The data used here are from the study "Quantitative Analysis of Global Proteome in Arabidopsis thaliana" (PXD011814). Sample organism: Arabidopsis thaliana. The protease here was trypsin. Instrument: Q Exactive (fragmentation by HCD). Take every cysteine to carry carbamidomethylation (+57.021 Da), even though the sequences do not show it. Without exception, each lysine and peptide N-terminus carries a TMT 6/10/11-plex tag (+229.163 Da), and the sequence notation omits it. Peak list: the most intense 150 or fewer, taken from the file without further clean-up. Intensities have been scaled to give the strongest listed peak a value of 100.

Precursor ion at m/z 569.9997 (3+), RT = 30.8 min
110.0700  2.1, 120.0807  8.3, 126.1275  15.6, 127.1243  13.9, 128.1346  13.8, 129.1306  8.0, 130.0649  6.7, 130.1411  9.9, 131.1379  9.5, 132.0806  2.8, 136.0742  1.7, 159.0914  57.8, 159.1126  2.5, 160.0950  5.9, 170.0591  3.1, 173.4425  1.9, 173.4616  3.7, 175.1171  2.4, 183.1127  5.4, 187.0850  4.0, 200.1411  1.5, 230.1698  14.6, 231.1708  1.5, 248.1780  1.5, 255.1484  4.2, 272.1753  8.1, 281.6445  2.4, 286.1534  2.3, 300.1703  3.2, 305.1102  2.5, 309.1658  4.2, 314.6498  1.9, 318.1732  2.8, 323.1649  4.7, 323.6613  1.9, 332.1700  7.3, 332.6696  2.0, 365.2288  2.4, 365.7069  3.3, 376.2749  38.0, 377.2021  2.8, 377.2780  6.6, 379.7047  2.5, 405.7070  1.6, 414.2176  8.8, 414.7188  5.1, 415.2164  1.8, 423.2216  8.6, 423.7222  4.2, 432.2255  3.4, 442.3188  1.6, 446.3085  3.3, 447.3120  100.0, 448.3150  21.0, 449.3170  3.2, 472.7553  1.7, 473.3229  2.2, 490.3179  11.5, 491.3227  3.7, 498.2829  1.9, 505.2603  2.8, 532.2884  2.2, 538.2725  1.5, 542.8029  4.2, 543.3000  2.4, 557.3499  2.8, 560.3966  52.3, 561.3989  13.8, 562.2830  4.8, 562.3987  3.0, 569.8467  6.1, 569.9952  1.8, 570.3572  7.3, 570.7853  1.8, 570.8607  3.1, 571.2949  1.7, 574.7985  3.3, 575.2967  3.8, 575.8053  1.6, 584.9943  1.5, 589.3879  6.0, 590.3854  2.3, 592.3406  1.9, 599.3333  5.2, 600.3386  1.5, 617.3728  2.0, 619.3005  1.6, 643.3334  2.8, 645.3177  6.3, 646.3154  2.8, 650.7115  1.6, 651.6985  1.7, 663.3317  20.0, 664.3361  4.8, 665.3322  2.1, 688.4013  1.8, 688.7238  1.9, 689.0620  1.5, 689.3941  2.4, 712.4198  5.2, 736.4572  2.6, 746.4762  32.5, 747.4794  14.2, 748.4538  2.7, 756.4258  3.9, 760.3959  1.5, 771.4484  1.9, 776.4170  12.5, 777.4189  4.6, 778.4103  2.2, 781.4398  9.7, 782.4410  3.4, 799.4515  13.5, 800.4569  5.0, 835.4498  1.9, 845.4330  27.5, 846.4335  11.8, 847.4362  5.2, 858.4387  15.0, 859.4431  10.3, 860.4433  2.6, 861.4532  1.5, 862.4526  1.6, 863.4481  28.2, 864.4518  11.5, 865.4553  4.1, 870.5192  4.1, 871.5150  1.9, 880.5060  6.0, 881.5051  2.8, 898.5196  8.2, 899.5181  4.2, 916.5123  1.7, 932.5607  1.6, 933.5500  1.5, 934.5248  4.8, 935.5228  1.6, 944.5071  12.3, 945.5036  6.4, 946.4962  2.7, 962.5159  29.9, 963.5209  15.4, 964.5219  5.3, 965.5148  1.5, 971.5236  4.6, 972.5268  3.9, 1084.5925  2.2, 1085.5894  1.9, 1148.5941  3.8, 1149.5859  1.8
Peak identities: 126.1275 [reporter], 127.1243 [reporter], 128.1346 [reporter], 129.1306 [reporter], 130.1411 [reporter], 131.1379 [reporter], 159.0914 [imm(W)], 160.0950 [imm(W)+i], 230.1698 [cleaved tag], 231.1708 [cleaved tag+i], 272.1753 [internal WL-CO], 286.1534 [internal VW], 300.1703 [internal WL], 365.2288 [y4-NH3^2], 376.2749 [y1], 377.2021 [b1], 377.2780 [y1+i], 447.3120 [y2], 448.3150 [y2+i], 449.3170 [y2+2i], 498.2829 [b3-CH4SO], 505.2603 [b2], 560.3966 [y3], 561.3989 [y3+i], 562.2830 [b3], 562.3987 [y3+2i], 569.9952 [prec^3], 599.3333 [b4-CH4SO], 600.3386 [b4-CH4SO+i], 645.3177 [b4-H2O], 646.3154 [b4-H2O+i], 663.3317 [b4], 664.3361 [b4+i], 712.4198 [b5-CH4SO], 746.4762 [y4], 747.4794 [y4+i], 776.4170 [b5], 777.4189 [b5+i], 799.4515 [b6-CH4SO], 800.4569 [b6-CH4SO+i], 835.4498 [a6], 845.4330 [b6-H2O], 846.4335 [b6-H2O+i], 847.4362 [b6-H2O+2i], 863.4481 [b6], 864.4518 [b6+i], 865.4553 [b6+2i], 898.5196 [b7-CH4SO], 899.5181 [b7-CH4SO+i], 934.5248 [a7], 935.5228 [a7+i], 944.5071 [b7-H2O], 945.5036 [b7-H2O+i], 962.5159 [b7], 963.5209 [b7+i], 964.5219 [b7+2i], 1084.5925 [b8-CH4SO], 1085.5894 [b8-CH4SO+i], 1148.5941 [b8]
Top hit: M[Oxidation]QGTLSVWLAK, 99%
Protein match: NAD(P)H-quinone oxidoreductase subunit J, chloroplastic (ndhJ, P56754); Location: 1-11; Species: Arabidopsis thaliana; Observed mass: 1706.977 Da
Probably mixed in: VIDGEDLFVNK/3 at m/z 569.66, with 442.3188 [b2], 490.3179 [y2], 557.3499 [b3], 589.3879 [y3], 736.4572 [y4], 858.4387 [b6], 971.5236 [b7]